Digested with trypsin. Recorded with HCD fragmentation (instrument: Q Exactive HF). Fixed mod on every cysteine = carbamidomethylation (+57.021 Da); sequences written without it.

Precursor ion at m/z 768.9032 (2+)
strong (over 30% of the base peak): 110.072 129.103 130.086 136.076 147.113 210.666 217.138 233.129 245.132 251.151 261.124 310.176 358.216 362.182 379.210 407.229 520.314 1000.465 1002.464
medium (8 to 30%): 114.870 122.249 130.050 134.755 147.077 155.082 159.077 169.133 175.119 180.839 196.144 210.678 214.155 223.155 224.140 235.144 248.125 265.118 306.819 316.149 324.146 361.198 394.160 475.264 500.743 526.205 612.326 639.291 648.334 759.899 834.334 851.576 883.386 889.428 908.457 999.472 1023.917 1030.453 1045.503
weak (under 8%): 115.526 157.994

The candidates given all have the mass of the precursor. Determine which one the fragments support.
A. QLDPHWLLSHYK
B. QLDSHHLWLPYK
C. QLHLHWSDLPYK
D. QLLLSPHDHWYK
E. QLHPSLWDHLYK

Answer: C

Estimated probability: 99%
Fragment annotation: 147.113 [y1], 310.176 [y2], 407.229 [y3], 520.314 [y4], 908.457 [y7], 1045.503 [y8], 648.334 [y10++], 379.210 [b3], 129.103 [y1-H2O], 130.086 [y1-NH3], 224.140 [b2-H2O], 361.198 [b3-H2O], 362.182 [b3-NH3], 475.264 [b4-NH3], 612.326 [b5-NH3], 999.472 [b8-H2O], 1000.465 [b8-NH3], 214.155 [a2], 759.899 [p-H2O++], 223.155 [LH-CO internal], 233.129 [PY-CO internal], 251.151 [LH internal], 261.124 [PY internal], 316.149 [SDL internal], 324.146 [HW internal], 526.205 [HWSD internal], 110.072 [imm. H], 136.076 [imm. Y]